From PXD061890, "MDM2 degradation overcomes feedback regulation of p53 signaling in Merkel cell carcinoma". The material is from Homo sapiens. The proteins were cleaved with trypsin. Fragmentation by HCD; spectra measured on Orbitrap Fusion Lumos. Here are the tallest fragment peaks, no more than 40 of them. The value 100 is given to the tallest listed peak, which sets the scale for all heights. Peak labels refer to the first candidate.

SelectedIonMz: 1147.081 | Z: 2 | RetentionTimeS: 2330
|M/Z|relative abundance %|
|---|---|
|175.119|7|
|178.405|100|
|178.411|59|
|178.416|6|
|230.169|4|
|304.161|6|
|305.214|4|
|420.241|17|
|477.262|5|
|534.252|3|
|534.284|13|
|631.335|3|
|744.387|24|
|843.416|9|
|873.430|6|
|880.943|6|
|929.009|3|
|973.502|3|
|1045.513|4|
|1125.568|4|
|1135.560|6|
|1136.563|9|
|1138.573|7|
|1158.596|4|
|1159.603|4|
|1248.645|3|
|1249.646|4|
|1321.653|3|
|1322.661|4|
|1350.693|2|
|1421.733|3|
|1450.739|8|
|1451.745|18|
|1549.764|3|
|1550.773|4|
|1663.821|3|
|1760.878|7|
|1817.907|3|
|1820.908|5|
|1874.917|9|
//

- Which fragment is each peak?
  175.119 y1 | 304.161 y2 | 305.214 whole tag | 420.241 b1 | 477.262 b2 | 534.252 y4 | 534.284 b3 | 631.335 b4 | 744.387 y6 | 843.416 b6 | 873.430 y7 | 1045.513 b8 | 1135.560 y9 | 1138.573 prec-NH3++ | 1158.596 b9 | 1159.603 b9 13C | 1248.645 y10 | 1249.646 y10 13C | 1321.653 b10 | 1322.661 b10 13C | 1450.739 y12 | 1549.764 b12 | 1550.773 b12 13C

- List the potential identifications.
  [TMTpro]-DGGPPDTTIYVEPITEER - confident, 99%

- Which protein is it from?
  Chromodomain-helicase-DNA-binding protein 6 (CHD6, Q8TD26), residues 1517 to 1534.

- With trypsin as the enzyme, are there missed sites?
  No missed cleavages.

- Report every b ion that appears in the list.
  b1, b2, b3, b4, b6, b8, b9, b10 and b12.